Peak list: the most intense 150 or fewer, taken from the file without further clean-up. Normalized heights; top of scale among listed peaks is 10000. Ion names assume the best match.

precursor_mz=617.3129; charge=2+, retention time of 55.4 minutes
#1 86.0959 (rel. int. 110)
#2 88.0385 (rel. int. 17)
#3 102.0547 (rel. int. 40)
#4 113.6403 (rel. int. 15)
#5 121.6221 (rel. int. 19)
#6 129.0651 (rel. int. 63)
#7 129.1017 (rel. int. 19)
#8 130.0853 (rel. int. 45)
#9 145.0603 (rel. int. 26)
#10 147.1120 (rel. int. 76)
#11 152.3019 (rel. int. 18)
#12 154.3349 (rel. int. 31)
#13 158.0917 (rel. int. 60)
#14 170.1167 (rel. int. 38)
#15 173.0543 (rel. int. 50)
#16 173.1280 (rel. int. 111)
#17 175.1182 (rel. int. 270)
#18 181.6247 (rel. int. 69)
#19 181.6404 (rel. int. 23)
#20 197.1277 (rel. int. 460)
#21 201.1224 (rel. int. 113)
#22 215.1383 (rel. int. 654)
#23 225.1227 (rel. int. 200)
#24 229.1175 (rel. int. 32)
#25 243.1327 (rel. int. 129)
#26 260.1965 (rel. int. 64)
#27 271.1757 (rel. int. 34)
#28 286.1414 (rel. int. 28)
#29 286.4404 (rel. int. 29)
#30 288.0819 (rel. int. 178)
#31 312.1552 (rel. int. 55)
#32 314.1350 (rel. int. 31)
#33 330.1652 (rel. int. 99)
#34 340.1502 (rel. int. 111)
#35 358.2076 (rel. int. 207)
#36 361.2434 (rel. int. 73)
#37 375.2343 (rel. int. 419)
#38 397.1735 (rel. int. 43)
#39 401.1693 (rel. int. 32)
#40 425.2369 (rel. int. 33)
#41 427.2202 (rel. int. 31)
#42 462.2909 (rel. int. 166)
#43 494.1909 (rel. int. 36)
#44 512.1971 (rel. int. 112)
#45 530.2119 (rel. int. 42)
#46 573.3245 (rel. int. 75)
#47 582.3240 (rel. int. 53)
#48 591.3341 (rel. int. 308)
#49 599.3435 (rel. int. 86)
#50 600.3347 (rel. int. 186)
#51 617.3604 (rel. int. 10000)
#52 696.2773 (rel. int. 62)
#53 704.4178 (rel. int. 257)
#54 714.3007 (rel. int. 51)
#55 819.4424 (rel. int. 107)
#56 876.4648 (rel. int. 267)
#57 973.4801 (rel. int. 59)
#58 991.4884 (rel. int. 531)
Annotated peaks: immonium L/I = 86.0959, immonium D = 88.0385, a1 = 102.0547, y1-H2O = 129.1017, y1-NH3 = 130.0853, int DG-CO = 145.0603, y1 = 147.1120, int DG = 173.0543, int ID-CO = 201.1224, a2 = 215.1383, b2-H2O = 225.1227, int ID = 229.1175, b2 = 243.1327, y2 = 260.1965, int IDG = 286.1414, int DGD = 288.0819, a3 = 330.1652, b3-H2O = 340.1502, y3 = 361.2434, b4-H2O = 397.1735, y4 = 462.2909, b5-H2O = 512.1971, b5 = 530.2119, y5-H2O = 573.3245, y5 = 591.3341, y6 = 704.4178, y7 = 819.4424, y8 = 876.4648, y9-H2O = 973.4801, y9 = 991.4884
Interpretation: EIDGDIETTIK (99%)
Mods: none; Chemical formula: C52H88N12O22; Calculated monoisotopic mass: 1232.6136 Da; Error: -1.9 ppm; Matched intensity: 24%; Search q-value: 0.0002; Measured neutral mass: 1232.611 Da

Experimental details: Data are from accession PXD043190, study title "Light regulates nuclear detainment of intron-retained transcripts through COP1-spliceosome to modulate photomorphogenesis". Sample origin: Arabidopsis thaliana. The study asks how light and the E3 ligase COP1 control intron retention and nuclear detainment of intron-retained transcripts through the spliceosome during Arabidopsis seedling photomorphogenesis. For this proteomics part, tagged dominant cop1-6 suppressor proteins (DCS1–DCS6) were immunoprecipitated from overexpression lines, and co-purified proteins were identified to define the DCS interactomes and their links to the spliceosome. The sample: genotype: DCS2 overexpression (YFP tag); treatment: immunoprecipitation bait DCS2 (YFP tag). Proteins were proteolysed with trypsin. Fragmentation was carried out by HCD, with Orbitrap Fusion as the instrument.